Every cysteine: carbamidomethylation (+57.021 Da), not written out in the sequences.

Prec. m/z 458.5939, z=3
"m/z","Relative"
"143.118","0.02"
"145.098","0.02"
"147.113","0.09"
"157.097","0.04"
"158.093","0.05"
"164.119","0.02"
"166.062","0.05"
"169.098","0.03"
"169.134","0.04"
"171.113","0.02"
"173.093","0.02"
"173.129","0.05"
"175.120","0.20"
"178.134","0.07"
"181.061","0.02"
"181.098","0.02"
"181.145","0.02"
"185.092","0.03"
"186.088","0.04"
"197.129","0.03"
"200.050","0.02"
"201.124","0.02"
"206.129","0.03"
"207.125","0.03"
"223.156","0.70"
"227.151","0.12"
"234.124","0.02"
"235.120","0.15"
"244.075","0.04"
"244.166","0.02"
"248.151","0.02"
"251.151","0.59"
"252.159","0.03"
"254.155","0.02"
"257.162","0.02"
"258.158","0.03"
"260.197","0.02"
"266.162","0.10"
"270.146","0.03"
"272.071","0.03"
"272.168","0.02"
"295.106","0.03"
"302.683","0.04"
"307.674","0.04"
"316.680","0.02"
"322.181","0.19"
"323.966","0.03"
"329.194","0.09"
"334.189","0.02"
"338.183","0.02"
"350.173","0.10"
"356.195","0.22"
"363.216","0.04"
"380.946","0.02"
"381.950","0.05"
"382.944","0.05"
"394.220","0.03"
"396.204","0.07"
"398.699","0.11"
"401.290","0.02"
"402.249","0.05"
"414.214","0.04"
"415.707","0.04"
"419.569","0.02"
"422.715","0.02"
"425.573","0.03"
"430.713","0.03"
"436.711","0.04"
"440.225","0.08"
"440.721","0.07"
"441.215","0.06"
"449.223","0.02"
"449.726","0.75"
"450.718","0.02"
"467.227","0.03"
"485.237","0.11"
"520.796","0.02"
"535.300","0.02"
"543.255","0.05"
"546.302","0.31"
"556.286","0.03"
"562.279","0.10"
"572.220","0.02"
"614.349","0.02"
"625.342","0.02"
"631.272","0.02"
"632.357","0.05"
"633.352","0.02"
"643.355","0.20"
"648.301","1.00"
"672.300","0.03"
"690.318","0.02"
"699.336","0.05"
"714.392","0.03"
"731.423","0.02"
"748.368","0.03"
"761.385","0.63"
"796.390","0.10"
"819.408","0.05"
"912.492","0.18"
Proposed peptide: VPHKPTAPSGGAVR
Certainty: 99%
Alternatives: none
Mods: none
Elemental formula: C60H100N20O17
Theoretical neutral mass: 1372.7575 Da
Precursor mass error: +1.7 ppm
Intensity explained: 16%
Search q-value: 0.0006
Protein: U5 small nuclear ribonucleoprotein 200 kDa helicase (A0A8R2R9V3)
Protein positions: 1880-1893
Protein's organism: Bombyx mori
Order not fixed by the main ion series: P5-T6, S9-G10, G11-V13
Explained peaks: 158.093 y1-NH3 | 169.134 a2 | 175.120 y1 | 197.129 b2 | 257.162 y2-NH3 | 322.181 y7²⁺ | 334.189 b3 | 402.249 y4 | 425.573 y13³⁺ | 520.796 y11²⁺ | 546.302 y6 | 625.342 y7-H2O | 643.355 y7 | 714.392 y8 | 731.423 b7 | 912.492 y10

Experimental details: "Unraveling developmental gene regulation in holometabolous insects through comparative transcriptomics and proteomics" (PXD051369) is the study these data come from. The biological source of the sample is Bombyx mori. Recorded for this sample: material: whole animal; time: pupa, day 3 post-pupation; stage: pupa. The digest was prepared with trypsin. Acquisition details: instrument Orbitrap Exploris 480, fragmentation HCD.